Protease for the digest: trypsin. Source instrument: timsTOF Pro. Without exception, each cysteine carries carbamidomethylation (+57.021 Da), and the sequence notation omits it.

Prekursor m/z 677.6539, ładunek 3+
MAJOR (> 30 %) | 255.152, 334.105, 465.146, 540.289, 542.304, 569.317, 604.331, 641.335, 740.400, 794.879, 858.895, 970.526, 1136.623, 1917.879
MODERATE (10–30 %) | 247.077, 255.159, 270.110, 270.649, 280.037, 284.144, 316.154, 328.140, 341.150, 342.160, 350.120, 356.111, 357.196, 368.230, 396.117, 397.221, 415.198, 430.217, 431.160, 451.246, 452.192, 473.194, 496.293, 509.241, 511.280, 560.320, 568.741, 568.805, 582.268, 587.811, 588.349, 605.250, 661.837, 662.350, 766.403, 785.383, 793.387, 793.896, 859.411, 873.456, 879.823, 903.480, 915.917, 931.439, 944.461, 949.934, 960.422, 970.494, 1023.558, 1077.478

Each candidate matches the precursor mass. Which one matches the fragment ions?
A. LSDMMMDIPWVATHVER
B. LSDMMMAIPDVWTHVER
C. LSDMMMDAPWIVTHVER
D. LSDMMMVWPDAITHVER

Option C.

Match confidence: firm
Interpreted peaks: y4 2+ (270.65); b3 (316.15); SDM internal (334.11); PWI internal (397.22); SDMM internal (465.15); PWIV internal (496.29); y8-H2O 2+ (511.28); y4 (540.29); y9 2+ (568.81); y10 2+ (604.33); y5 (641.34); y11 2+ (661.84); y6 (740.40); y15 2+ (915.92); y9 (1136.62); y16 (1917.88)